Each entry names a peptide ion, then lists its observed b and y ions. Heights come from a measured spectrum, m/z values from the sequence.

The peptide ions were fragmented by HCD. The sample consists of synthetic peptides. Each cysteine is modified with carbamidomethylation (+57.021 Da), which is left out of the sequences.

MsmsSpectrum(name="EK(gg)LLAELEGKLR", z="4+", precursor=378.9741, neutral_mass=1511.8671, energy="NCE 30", x=np.array([175.119, 237.163, 288.203, 301.685, 358.227, 372.188, 416.298, 422.748, 458.267, 473.319, 485.272, 514.809, 602.362, 715.446, 844.489, 915.526]), intensity=np.array([1600, 600, 1999, 600, 5200, 2700, 700, 2800, 8798, 8798, 3100, 1500, 9999, 8197, 2300, 1600]), annotation=["y1+", "y4++", "y2+", "y5++", "y6++", "b2+", "y3+", "y7++", "y8++", "y4+", "b3+", "y9++", "y5+", "y6+", "y7+", "y8+"])

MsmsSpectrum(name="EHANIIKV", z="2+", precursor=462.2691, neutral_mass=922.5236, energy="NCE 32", x=np.array([118.086, 246.181, 267.109, 338.146, 359.265, 397.748, 403.730, 452.189, 472.349, 565.273, 657.429, 678.357, 794.488]), intensity=np.array([1500, 9301, 7001, 2900, 1200, 1600, 2099, 6699, 400, 9999, 2400, 3100, 200]), annotation=["y1+", "y2+", "b2+", "b3+", "y3+", "y7++", "b7++", "b4+", "y4+", "b5+", "y6+", "b6+", "y7+"])

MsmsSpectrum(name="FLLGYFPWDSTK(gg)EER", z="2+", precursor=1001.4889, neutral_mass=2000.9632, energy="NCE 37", x=np.array([175.119, 261.160, 304.162, 431.265, 631.294, 675.342, 863.422, 978.449, 1164.528, 1261.581, 1408.649, 1571.713, 1628.734]), intensity=np.array([1300, 2900, 1000, 500, 800, 400, 4699, 2300, 1700, 9999, 2500, 700, 1100]), annotation=["y1+", "b2+", "y2+", "b4+", "y9++", "y4+", "y6+", "y7+", "y8+", "y9+", "y10+", "y11+", "y12+"])

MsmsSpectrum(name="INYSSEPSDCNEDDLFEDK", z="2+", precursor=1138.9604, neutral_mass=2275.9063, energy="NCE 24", x=np.array([147.113, 228.134, 262.140, 391.182, 391.198, 478.230, 538.251, 565.262, 651.335, 694.304, 766.362, 792.312, 856.833, 878.389, 881.389, 900.349, 993.416, 1010.431, 1025.397, 1082.418, 1124.474, 1153.447, 1267.490, 1284.505, 1396.532, 1399.532, 1486.564, 1511.559, 1583.617, 1626.586, 1712.659, 1739.670, 1799.691, 1886.723]), intensity=np.array([300, 2099, 900, 500, 1000, 900, 1400, 300, 700, 2800, 700, 2199, 300, 100, 500, 300, 200, 300, 2199, 400, 500, 100, 200, 700, 200, 500, 400, 100, 9999, 100, 700, 200, 900, 900]), annotation=["y1+", "b2+", "y2+", "y3+", "b3+", "b4+", "y4+", "b5+", "y5+", "b6+", "y6+", "y13++", "y14++", "b8+", "y7+", "y15++", "b9+", "y8+", "y17++", "y18++", "y9+", "b10+", "b11+", "y10+", "b12+", "y11+", "y12+", "b13+", "y13+", "b14+", "y14+", "b15+", "y15+", "y16+"])

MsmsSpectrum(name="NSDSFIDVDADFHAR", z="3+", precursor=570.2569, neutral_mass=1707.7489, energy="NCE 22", x=np.array([175.119, 202.082, 246.156, 265.645, 317.109, 358.677, 383.215, 404.141, 416.191, 465.725, 523.239, 530.283, 551.210, 579.781, 645.310, 653.315, 664.294, 696.831, 716.347, 754.344, 779.321, 797.860, 831.374, 930.443, 1045.470, 1158.554]), intensity=np.array([300, 4099, 300, 200, 1000, 700, 400, 900, 700, 1000, 4699, 700, 300, 7299, 800, 4099, 200, 5698, 1100, 9999, 300, 4299, 1700, 400, 1300, 300]), annotation=["y1+", "b2+", "y2+", "y4++", "b3+", "y6++", "y3+", "b4+", "y7++", "y8++", "y9++", "y4+", "b5+", "y10++", "y5+", "y11++", "b6+", "y12++", "y6+", "y13++", "b7+", "y14++", "y7+", "y8+", "y9+", "y10+"])